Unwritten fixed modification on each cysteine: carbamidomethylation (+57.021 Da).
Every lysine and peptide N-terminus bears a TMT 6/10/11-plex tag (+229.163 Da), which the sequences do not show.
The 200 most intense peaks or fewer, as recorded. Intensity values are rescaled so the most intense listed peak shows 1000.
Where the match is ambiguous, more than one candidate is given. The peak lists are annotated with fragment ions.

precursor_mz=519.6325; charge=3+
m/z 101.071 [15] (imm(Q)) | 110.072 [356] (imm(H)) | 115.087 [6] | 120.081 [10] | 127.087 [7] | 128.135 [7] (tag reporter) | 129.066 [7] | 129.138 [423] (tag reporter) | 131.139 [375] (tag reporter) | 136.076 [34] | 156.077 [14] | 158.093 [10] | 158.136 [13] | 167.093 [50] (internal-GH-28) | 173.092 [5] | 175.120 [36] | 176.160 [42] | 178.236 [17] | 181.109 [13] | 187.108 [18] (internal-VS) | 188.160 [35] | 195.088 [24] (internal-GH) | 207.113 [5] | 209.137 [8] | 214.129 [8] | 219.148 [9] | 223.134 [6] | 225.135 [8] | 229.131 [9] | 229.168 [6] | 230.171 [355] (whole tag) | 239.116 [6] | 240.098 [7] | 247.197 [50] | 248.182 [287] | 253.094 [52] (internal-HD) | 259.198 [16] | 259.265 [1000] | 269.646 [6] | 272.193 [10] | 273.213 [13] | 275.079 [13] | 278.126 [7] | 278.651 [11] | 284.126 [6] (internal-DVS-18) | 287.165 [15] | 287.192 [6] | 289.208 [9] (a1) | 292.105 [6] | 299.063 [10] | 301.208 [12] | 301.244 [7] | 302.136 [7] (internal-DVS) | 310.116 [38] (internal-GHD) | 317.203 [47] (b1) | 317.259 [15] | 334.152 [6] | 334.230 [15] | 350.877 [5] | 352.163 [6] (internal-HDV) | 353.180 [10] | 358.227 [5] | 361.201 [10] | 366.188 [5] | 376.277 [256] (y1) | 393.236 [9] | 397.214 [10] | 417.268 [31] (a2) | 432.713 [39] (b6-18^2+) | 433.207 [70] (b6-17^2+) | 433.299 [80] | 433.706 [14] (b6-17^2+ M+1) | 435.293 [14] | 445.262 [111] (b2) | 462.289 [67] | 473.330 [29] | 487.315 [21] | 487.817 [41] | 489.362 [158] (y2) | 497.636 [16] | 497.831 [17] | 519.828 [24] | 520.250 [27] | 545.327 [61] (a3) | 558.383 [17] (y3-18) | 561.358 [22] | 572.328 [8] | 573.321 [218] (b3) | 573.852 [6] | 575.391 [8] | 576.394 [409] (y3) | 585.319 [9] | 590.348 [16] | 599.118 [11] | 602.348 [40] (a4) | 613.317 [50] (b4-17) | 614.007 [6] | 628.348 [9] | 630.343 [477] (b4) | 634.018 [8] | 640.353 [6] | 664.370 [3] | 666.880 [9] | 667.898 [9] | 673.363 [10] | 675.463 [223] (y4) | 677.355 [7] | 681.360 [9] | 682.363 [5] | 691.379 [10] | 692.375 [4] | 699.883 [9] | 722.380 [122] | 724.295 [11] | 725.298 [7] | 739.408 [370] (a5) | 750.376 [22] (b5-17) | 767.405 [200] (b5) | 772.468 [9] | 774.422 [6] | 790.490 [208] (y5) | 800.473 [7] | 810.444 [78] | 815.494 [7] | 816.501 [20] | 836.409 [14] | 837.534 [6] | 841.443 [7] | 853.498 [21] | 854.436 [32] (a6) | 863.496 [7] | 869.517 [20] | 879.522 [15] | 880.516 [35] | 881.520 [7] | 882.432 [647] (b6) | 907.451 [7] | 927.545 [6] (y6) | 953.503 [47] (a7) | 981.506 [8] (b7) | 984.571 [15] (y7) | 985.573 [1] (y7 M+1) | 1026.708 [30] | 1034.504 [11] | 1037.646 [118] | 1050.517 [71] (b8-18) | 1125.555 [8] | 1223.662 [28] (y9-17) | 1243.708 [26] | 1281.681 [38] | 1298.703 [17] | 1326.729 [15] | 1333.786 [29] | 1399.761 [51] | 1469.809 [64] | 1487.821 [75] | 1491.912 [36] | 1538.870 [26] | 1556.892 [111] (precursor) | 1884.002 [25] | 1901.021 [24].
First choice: SQQGHDVSLK
Assignment confidence: near certain, 99%
Lower-ranked matches: none found
Mods: only the fixed ones
Elemental formula: C61[13C]8H115N17[15N]2O21
Theoretical neutral mass: 1555.8724 Da
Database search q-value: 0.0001
Species: Bacillus subtilis
Neutral mass: 1555.876 Da

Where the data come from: Species of origin: Bacillus subtilis PY79. The sample: strain: PY79; material: mature spores; extract: high pH reversed-phase peptide fraction; fraction: 6. Proteins were proteolysed with trypsin. Which instrument? Orbitrap Fusion.